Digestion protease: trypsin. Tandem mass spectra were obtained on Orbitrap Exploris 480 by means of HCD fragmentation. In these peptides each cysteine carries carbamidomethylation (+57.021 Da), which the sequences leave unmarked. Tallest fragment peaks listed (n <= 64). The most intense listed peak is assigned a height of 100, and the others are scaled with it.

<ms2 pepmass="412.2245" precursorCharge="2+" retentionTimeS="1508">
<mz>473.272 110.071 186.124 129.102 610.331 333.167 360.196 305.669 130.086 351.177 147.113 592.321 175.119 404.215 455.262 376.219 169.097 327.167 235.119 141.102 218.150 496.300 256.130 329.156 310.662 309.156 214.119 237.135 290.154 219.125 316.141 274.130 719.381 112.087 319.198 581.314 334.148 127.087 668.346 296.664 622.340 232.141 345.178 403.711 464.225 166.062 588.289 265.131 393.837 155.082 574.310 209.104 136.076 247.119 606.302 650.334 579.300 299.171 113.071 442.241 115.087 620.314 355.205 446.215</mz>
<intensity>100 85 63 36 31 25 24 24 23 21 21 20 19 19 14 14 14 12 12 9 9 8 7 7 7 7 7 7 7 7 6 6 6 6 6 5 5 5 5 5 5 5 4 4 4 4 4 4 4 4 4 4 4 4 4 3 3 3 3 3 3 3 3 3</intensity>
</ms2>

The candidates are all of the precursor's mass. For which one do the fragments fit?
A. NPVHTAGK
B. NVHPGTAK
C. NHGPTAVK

Answer: B (NVHPGTAK).

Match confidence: firm
Marked peaks:
147.113	y1+
218.150	y2+
319.198	y3+
376.219	y4+
473.272	y5+
610.331	y6+
305.669	y6++
355.205	y7++
214.119	b2+
351.177	b3+
606.302	b6+
129.102	y1-H2O+
130.086	y1-NH3+
455.262	y5-H2O+
592.321	y6-H2O+
296.664	y6-H2O++
333.167	b3-H2O+
334.148	b3-NH3+
588.289	b6-H2O+
186.124	a2+
403.711	precursor-NH3++
127.087	int. PG-CO
155.082	int. PG
235.119	int. HP
237.135	int. VH
256.130	int. PGT
327.167	int. PGTA
110.071	immonium H